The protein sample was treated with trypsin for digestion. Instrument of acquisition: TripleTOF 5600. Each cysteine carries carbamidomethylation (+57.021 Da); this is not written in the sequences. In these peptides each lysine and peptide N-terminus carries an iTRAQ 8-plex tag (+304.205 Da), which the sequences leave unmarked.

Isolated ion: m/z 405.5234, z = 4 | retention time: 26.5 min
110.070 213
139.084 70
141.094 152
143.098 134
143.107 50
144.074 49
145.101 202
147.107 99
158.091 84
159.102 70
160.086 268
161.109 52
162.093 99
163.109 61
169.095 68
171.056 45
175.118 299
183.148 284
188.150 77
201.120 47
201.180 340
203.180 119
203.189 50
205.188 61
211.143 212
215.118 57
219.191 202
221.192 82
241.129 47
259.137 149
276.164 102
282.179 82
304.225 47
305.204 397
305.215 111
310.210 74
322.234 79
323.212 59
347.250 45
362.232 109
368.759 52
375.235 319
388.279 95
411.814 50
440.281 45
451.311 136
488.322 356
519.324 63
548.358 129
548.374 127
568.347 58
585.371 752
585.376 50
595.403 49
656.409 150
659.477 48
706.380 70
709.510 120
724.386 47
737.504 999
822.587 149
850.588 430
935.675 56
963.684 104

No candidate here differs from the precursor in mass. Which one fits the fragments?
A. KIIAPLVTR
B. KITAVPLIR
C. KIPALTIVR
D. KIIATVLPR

Option A. b and y ions matched: 9 for A, 3 for B, 4 for C and 6 for D.

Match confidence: confident, 99%
Peak labels: b1 = 737.50, y5 = 585.37, b2 = 850.59, y4 = 488.32, y3 = 375.24, y1 = 175.12, PL-CO internal = 183.15, PL internal = 211.14, y6 = 656.41, a2 = 822.59, y2-NH3 = 259.14, a1 = 709.51, b3 = 963.68, y2 = 276.16, y1-NH3 = 158.09, IAP internal = 282.18, PLV internal = 310.21, y5-NH3 = 568.35, a3 = 935.68